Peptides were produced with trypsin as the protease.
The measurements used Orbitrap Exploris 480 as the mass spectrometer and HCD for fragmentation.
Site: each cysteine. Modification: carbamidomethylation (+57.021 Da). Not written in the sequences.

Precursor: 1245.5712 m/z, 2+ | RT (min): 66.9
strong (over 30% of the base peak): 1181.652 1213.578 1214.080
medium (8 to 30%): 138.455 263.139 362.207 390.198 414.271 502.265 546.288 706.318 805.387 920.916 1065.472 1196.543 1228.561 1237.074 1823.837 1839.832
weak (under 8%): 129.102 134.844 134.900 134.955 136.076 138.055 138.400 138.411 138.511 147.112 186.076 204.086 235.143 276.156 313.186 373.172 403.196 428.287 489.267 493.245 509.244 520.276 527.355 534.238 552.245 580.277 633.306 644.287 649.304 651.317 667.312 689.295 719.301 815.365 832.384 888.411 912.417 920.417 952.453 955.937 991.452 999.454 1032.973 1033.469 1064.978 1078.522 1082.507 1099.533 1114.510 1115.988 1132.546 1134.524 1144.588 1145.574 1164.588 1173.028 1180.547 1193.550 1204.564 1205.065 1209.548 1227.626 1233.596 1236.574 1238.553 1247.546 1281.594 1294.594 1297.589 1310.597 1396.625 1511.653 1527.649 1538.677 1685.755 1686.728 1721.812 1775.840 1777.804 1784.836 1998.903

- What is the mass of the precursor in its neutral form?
  Multiplying (m/z − 1.00728) by 2 gives a neutral mass of 2489.128 Da.

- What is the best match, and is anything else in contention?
  YVVMSAPSKDDTPM[+15.9949]FVCGVNEK
Assignment confidence: 99%

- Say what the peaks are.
  * 147.112 = y1+
* 276.156 = y2+
* 390.198 = y3+
* 489.267 = y4+
* 546.288 = y5+
* 706.318 = y6+
* 805.387 = y7+
* 952.453 = y8+
* 1196.543 = y10+
* 1297.589 = y11+
* 649.304 = y11++
* 1527.649 = y13+
* 1839.832 = y16+
* 920.417 = y16++
* 955.937 = y17++
* 999.454 = y18++
* 1064.978 = y19++
* 1114.510 = y20++
* 263.139 = b2+
* 362.207 = b3+
* 493.245 = b4+
* 580.277 = b5+
* 651.317 = b6+
* 1078.522 = b10+
* 1193.550 = b11+
* 1294.594 = b12+
* 1538.677 = b14+
* 1685.755 = b15+
* 1784.836 = b16+
* 129.102 = y1-H2O+
* 373.172 = y3-NH3+
* 689.295 = y6-NH3+
* 1132.546 = y10-CH4SO+
* 1233.596 = y11-CH4SO+
* 888.411 = y16-CH4SO++
* 1032.973 = y19-CH4SO++
* 1082.507 = y20-CH4SO++
* 633.306 = b6-H2O+
* 235.143 = a2+
* 1213.578 = parent-CH4SO++
* 1236.574 = parent-H2O++
* 313.186 = int. PSK
* 644.287 = int. PSKDDT
* 136.076 = imm Y
* 920.916 = y16++ isotope
* 1033.469 = y19-CH4SO++ isotope
* 1065.472 = y19++ isotope
* 1214.080 = parent-CH4SO++ isotope
* 1237.074 = parent-H2O++ isotope

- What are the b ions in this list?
  b2, b3, b4, b5, b6, b10, b11, b12, b14, b15 and b16.

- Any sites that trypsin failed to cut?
  Yes; the enzyme missed 1, after K9.

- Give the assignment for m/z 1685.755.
  Ion b15+ is the peak at m/z 1685.755: the first 15 residues (YVVMSAPSKDDTPMF), charge 1+.

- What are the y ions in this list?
  y1, y2, y3, y4, y5, y6, y7, y8, y10, y11, y13, y16, y17, y18, y19 and y20.